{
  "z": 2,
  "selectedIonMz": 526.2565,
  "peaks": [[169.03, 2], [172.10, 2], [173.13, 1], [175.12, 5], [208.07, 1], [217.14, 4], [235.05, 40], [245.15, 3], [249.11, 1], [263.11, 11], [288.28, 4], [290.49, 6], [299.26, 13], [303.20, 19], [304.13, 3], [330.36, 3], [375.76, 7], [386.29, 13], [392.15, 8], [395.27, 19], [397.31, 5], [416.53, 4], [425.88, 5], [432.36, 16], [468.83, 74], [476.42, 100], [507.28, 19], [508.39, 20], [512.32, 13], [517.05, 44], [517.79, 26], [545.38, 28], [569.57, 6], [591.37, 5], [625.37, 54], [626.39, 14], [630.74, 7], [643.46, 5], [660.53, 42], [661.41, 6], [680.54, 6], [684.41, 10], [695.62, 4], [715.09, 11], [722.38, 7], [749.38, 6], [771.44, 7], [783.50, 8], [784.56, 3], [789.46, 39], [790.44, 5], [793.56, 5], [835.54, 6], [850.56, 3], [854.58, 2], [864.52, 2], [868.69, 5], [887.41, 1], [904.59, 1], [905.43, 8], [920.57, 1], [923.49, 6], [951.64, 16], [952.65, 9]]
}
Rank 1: DFEDIERK
Assignment confidence: 99%
Other candidates: none found
PTMs: none | Elemental formula: C45H70N12O17 | Monoisotopic mass: 1050.4982 Da | Bond coverage: 7 of 7 | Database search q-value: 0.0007 | Protein: Uncharacterized protein (NWMN_1861, A0A0H3K9B0) | Protein positions: 37-44 | Stretches of unproven order: none
Fragment assignments: 303.20: y2, 432.36: y3, 545.38: y4, 660.53: y5, 789.46: y6, 395.27: y6(2+), 468.83: y7(2+), 263.11: b2, 392.15: b3, 507.28: b4, 749.38: b6, 905.43: b7, 643.46: y5-NH3, 771.44: y6-H2O, 386.29: y6-H2O(2+), 245.15: b2-H2O, 887.41: b7-H2O, 235.05: a2, 517.05: precursor-H2O(2+), 661.41: y5 13C, 790.44: y6 13C

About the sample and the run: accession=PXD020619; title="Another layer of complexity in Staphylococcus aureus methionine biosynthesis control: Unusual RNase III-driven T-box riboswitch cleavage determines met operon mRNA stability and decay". Species sampled: Staphylococcus aureus subsp. aureus str. Newman. enzyme=trypsin. Low-resolution MS/MS; allow 0.5 m/z on fragment masses.